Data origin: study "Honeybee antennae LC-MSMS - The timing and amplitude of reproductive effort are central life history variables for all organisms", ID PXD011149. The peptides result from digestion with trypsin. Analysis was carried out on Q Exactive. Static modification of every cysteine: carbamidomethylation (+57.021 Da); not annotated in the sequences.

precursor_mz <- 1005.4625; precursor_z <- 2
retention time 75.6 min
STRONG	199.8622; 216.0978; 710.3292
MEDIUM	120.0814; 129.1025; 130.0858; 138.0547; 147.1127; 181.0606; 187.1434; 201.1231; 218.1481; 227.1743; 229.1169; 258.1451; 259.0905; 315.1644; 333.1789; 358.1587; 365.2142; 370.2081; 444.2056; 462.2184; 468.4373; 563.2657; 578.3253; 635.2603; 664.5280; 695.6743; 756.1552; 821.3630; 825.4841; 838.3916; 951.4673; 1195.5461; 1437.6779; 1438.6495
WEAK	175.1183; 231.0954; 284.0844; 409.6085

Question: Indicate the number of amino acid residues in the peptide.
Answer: Residue count: 17.

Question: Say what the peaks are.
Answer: {"y1": 147.1127, "y2": 218.1481, "y3": 333.1789, "y4": 462.2184, "y5": 563.2657, "y6": 710.3292, "y7": 838.3916, "y8": 951.4673, "y10": 1195.5461, "y12": 1437.6779, "b2": 216.0978, "b3": 315.1644, "b4": 444.2056, "y1-H2O": 129.1025, "y1-NH3": 130.0858, "y2-NH3": 201.1231, "y7-NH3": 821.3630, "VE internal": 229.1169, "TE internal": 231.0954, "EE internal": 259.0905, "VEE internal": 358.1587, "imm(F)": 120.0814}

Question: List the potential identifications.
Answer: SQVEELEDELQFTEDAK
Reliability: 99%
Alternative assignments: n/a

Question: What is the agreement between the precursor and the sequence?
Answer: Taking 1005.4629 as the calculated m/z, the error equals -0.4 ppm.

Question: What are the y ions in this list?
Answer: y1, y2, y3, y4, y5, y6, y7, y8, y10 and y12.